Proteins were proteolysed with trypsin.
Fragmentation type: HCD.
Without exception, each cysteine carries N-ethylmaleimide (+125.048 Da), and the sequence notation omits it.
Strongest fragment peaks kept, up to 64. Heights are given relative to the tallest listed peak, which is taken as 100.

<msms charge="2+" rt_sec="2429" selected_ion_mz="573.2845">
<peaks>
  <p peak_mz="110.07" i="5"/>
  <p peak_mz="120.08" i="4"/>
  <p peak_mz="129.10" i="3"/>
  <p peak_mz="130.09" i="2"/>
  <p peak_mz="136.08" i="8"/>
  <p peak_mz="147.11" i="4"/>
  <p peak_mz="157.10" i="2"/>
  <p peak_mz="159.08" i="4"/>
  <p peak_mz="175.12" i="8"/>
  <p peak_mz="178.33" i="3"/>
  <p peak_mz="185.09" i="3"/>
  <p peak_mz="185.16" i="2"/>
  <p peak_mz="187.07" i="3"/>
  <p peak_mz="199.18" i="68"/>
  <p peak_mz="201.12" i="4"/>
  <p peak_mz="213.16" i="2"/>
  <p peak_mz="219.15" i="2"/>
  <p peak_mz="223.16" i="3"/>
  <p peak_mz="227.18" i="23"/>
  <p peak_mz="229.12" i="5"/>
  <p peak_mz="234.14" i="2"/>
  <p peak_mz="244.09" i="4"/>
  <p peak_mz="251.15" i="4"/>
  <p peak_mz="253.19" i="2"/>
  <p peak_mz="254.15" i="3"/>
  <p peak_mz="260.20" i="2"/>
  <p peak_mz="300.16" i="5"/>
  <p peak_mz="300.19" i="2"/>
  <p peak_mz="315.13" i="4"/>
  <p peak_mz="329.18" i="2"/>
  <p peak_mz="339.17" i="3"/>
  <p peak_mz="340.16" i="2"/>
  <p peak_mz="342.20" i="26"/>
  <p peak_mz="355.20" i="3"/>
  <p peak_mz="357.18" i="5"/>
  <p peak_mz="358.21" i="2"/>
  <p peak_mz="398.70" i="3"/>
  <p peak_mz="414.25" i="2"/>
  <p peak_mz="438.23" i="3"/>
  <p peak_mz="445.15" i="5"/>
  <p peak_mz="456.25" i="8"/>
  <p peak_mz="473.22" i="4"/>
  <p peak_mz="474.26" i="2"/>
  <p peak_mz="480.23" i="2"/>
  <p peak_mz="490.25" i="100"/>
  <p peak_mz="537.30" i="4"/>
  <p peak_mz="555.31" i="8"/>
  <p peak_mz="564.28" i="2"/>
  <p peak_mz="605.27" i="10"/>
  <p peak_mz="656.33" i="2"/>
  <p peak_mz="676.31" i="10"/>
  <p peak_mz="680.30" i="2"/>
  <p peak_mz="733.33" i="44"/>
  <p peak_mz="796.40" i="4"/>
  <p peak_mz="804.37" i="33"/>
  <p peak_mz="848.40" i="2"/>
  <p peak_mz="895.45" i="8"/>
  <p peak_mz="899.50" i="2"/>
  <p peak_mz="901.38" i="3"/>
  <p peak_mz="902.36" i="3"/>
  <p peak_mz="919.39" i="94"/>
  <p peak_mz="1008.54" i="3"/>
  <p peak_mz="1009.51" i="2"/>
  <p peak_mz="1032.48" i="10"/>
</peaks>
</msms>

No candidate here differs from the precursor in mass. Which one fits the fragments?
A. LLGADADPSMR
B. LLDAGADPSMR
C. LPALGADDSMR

B, peptide LLDAGADPSMR. Matched b and y ions stand at 8 for A, 11 for B and 2 for C.

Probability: 0.99
Peak annotations: internal PS-CO = 157.10; internal DA-CO = 159.08; y1 = 175.12; internal PS = 185.09; internal DA = 187.07; a2 = 199.18; internal LD-CO = 201.12; b2 = 227.18; internal LD = 229.12; internal DAG = 244.09; internal LDA = 300.16; internal DAGA = 315.13; b3 = 342.20; internal LDAG = 357.18; y4-NH3 = 473.22; y4 = 490.25; precursor-H2O++ = 564.28; y5 = 605.27; b7 = 656.33; y6 = 676.31; y7 = 733.33; y8 = 804.37; y9-H2O = 901.38; y9-NH3 = 902.36; y9 = 919.39; y10 = 1032.48